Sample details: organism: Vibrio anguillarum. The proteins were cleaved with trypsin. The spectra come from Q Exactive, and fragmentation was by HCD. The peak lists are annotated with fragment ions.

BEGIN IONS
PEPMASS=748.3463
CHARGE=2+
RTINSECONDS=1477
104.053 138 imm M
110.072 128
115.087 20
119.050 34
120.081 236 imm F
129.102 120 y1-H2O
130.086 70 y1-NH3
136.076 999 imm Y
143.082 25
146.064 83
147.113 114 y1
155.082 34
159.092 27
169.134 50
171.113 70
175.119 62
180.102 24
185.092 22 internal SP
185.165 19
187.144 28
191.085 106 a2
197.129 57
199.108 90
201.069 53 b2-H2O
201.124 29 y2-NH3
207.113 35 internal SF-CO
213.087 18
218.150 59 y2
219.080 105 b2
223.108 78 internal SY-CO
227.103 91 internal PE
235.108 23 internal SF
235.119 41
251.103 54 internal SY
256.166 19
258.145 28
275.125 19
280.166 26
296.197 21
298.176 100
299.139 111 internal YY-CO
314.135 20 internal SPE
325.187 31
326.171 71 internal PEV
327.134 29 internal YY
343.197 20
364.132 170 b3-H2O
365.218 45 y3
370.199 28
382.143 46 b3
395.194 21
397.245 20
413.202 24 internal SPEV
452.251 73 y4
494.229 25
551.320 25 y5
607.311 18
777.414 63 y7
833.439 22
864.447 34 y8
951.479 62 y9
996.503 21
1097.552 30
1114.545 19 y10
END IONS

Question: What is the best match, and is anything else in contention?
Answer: MSYYSSPEVSFAK
Probability correct: 0.99
Likely also present: TPVVTYTEVVTER (2+, m/z 747.40): 175.119 = y1 | 199.108 = b2 | 298.176 = b3 | 397.245 = b4 | 833.439 = y7 | 996.503 = y8 | 1097.552 = y9